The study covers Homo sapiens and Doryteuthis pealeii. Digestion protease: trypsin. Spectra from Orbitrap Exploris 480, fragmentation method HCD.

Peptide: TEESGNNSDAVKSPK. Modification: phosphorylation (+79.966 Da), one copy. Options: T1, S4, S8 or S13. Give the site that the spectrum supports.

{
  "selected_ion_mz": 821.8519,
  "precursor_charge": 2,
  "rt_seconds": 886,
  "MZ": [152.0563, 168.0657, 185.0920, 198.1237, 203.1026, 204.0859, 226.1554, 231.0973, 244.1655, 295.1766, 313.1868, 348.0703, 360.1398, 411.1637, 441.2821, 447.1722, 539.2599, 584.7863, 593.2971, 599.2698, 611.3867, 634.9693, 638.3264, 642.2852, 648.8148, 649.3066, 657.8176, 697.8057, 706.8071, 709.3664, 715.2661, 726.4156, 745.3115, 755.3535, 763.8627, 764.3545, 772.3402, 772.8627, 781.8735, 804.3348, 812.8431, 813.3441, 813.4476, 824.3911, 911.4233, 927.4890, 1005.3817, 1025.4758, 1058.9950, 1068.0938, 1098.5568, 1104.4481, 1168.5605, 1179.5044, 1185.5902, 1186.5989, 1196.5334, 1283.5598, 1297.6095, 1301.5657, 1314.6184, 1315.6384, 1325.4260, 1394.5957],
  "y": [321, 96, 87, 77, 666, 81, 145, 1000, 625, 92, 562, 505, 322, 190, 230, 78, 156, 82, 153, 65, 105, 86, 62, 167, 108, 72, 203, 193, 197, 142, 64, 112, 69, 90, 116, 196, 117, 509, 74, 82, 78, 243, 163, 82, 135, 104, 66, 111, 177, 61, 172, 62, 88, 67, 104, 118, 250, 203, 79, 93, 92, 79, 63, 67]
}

So it is S13: TEESGNNSDAVKS[+79.9663]PK. Ion evidence (y3 at 411.1637, y4 at 539.2599 and y6 at 709.3664) fits S13, not S8. Looking at y3 at 411.1637, y4 at 539.2599 and y11 at 1196.5334, the match is with S13, not with S4. The fragment evidence, b2 at 231.0973, b3 at 360.1398 and y11 at 1196.5334, agrees with S13 but not with T1.

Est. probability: 0.99
Annotated peaks: a2 (203.10) | y2-H2O (226.16) | b2 (231.10) | y2 (244.17) | y3-H3PO4 (313.19) | b3 (360.14) | y3 (411.16) | y4-H3PO4 (441.28) | b4 (447.17) | y4 (539.26) | y12-H3PO4^2 (593.30) | y6-H3PO4 (611.39) | y5 (638.33) | y12^2 (642.29) | y13-H3PO4^2 (657.82) | y13-H2O^2 (697.81) | y13^2 (706.81) | y6 (709.37) | y7-H3PO4 (726.42) | p-H3PO4^2 (772.86) | p-H2O^2 (812.84) | p-NH3^2 (813.34) | y8-H3PO4 (813.45) | y7 (824.39) | y8 (911.42) | y9-H3PO4 (927.49) | b10 (1005.38) | y9 (1025.48) | y11-H3PO4 (1098.56) | b11 (1104.45) | y11-NH3 (1179.50) | y12-H3PO4 (1185.59) | y12-H3PO4+i (1186.60) | y11 (1196.53) | y12 (1283.56) | b13-H3PO4 (1301.57) | y13-H3PO4 (1314.62) | y13-H2O (1394.60)